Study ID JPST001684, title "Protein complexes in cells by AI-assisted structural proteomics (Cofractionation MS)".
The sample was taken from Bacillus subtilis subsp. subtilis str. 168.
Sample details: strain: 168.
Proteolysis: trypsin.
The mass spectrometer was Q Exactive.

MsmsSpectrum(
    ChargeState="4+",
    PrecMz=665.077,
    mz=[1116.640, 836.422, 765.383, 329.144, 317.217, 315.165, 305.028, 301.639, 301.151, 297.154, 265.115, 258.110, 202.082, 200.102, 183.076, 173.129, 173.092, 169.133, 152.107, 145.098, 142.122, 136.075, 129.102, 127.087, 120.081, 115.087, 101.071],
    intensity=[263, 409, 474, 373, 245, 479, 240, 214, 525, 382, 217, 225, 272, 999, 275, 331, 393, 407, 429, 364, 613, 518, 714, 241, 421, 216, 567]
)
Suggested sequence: NSIEATDGTPAHLQMLAAAGDFEGLK
How sure: low
Fragment ions: 101.071: imm Q | 120.081: imm F | 129.102: y1-H2O | 200.102: internal AAG | 202.082: b2 | 297.154: b3-H2O | 315.165: b3 | 317.217: y3 | 765.383: y7 | 836.422: y8